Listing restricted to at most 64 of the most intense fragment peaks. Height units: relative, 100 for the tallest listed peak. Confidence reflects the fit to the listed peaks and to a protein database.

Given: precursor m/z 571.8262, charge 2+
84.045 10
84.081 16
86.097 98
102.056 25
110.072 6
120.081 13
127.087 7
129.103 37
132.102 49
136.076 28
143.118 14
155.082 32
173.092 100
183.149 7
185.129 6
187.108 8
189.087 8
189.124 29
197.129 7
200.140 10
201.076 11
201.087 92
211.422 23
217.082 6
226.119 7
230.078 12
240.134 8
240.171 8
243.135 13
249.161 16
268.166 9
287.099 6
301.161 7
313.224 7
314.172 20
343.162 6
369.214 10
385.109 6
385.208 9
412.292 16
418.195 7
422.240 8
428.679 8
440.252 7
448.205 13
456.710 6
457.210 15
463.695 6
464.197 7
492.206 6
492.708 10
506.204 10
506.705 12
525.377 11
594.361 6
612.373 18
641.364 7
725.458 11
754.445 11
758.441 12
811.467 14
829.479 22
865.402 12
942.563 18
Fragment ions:
84.045 immonium E-H2O
84.081 immonium K-NH3
86.097 immonium L/I
102.056 immonium E
132.102 y1
173.092 a2
185.129 int. LA
189.124 y2
200.140 int. AK
201.087 b2
230.078 int. ND
243.135 int. EL
287.099 int. NDG
313.224 int. LAK
314.172 b3
343.162 int. IND
385.208 b4
412.292 int. LAKV
418.195 y4
594.361 b6-H2O
612.373 b6
725.458 b7
758.441 y7
811.467 y8-H2O
829.479 y8
942.563 y9
Shortlist: {"AELAKVINDGL": "99%"}
Theoretical neutral mass: 1141.6343 Da | Source protein: La-related protein 1 (LARP1, Q6PKG0) | Taxon: Homo sapiens | Precursor neutral mass: 1141.638 Da | Residues whose order the peaks leave open: A1-E2, K5-V6, N8-D9

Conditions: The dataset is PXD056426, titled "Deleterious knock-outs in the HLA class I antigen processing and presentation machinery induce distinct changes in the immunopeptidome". The sample was prepared from Homo sapiens. Experimental condition: strain: HAP1; material: cultured cells; extract: HLA class I immunopeptides (W6/32 immunoprecipitation). Take into account that no protease digestion was applied to these peptides. How were the spectra acquired? On Q Exactive HF, using HCD.